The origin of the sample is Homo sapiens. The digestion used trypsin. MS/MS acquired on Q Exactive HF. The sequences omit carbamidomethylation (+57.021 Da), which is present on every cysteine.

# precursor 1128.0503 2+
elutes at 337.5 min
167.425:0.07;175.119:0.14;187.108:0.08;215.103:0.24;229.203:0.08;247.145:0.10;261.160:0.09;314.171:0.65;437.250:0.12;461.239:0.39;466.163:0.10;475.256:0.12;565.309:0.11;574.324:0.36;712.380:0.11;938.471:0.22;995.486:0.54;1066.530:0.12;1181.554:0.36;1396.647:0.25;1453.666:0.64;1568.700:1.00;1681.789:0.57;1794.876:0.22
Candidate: DVVFLIDGSQS(fo)AGPEFQYVR
Probability: 0.90
Could also be: -
Molecular formula: C102H151N25O33
Monoisotopic mass: 2254.0906 Da
Precursor mass error: -2.0 ppm
Share of listed intensity explained: 94%
Cleavages seen: 15 of 19
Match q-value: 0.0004
Protein: Collagen alpha-3(VI) chain (COL6A3, P12111)
Residues: 1233-1252
Protein's organism: Homo sapiens
Neutral mass: 2254.086 Da
Order taken from the database: D1-V2, S9-Q10, P14-E15, Y18-V19
Annotated peaks: 175.119 y1; 437.250 y3; 565.309 y4; 712.380 y5; 938.471 y7; 995.486 y8; 1066.530 y9; 1181.554 y10; 1396.647 y12; 1453.666 y13; 1568.700 y14; 1681.789 y15; 1794.876 y16; 215.103 b2; 314.171 b3; 461.239 b4; 574.324 b5; 187.108 a2; 247.145 internal VF; 261.160 internal FL